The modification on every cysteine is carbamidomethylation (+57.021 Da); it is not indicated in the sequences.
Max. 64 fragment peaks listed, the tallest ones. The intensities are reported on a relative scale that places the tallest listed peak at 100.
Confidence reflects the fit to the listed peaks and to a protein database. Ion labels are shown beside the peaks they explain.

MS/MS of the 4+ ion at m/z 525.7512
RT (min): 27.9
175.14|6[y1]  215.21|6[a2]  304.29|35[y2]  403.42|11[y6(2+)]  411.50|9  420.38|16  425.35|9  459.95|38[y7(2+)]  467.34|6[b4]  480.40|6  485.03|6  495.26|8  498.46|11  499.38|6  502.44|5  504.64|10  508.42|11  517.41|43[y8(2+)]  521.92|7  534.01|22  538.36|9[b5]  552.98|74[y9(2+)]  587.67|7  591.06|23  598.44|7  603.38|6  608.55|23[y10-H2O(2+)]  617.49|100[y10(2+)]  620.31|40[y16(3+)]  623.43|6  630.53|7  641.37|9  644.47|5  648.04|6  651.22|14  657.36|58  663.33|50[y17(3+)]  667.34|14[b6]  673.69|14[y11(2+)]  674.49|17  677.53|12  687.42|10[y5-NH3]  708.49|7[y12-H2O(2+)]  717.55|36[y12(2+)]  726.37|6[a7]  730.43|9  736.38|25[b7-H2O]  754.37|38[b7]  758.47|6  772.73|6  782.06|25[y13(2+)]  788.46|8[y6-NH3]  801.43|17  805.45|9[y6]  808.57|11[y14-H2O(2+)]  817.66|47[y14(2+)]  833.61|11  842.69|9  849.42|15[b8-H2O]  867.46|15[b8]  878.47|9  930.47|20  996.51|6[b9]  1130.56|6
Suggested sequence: LESHAESLEADLTERDER
How sure: almost certain
Formula: C85H138N26O36 | Calculated mass: 2098.9767 Da | Mass error: -0.5 ppm | Explained intensity: 65% | Bonds covered: 13 of 17 | Residues the ladder does not order: S3-H4, T13-D16

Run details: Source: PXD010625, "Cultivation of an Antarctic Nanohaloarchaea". The sample: run type: fraction series; organism: Candidatus Nanohaloarchaeum antarcticus with Halorubrum lacusprofundi (enrichment co-culture); material: cells (whole cell protein extract); extract: SDS-PAGE gel slice, in-gel trypsin digest; fraction: gel slice 95-175 kDa. Proteins were cut into peptides with trypsin. Note that the instrument was Orbitrap Fusion Lumos. Fragments were measured at unit resolution, so match them within 0.5 m/z.